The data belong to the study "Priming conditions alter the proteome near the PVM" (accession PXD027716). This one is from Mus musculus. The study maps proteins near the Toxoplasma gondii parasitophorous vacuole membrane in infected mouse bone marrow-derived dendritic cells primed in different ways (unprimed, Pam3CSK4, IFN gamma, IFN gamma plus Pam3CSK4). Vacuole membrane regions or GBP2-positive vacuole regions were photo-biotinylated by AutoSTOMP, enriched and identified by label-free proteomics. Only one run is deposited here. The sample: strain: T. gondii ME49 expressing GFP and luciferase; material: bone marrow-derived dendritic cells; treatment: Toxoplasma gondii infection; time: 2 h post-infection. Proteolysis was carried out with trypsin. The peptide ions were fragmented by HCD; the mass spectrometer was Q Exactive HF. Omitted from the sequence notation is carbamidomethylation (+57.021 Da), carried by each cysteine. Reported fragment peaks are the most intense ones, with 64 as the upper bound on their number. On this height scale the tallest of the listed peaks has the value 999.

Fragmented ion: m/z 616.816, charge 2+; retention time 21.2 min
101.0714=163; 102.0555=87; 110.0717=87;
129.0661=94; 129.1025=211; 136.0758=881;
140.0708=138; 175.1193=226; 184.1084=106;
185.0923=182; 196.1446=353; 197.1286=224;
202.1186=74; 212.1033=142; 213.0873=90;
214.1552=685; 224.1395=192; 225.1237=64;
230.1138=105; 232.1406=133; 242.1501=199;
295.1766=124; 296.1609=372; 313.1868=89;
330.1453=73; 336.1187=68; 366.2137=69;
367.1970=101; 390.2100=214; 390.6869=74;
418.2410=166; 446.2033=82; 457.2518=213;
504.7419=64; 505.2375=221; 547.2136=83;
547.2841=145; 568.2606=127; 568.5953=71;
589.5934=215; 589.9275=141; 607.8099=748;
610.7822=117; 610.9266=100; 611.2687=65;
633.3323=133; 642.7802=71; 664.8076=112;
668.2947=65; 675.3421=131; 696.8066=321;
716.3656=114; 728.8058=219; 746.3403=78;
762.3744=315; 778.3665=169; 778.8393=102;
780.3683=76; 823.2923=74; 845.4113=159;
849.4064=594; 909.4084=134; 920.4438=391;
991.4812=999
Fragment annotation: {"175.1193": "y1 +R", "232.1406": "y2 +G", "418.2410": "y4 +SV", "547.2841": "y5 +E", "675.3421": "y6 +Q", "762.3744": "y7 +S", "849.4064": "y8 +S", "920.4438": "y9 +A", "991.4812": "y10 +A", "242.1501": "b2 +QI", "313.1868": "b3 +A", "224.1395": "b2-18", "225.1237": "b2-17", "295.1766": "b3-18", "296.1609": "b3-17", "366.2137": "b4-18", "367.1970": "b4-17", "101.0714": "a1", "214.1552": "a2", "607.8099": "parent-18^2", "102.0555": "Imm-E"}
Possible sequences: {"QIAASSQESVGR": "99%"}
Modified residues: none | Theoretical neutral mass: 1231.6157 Da | Intensity explained: 48% | Bond coverage: 9 of 11 | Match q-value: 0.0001 | Protein's organism: Mus musculus
Likely also present: QTYGDM[Oxidation]EVEM[Oxidation]KDTNR, charge 3, m/z 616.93; its peaks: b2 230.1138, y3 390.2100, y4 505.2375, y5 633.3323, y6 780.3683, y7 909.4084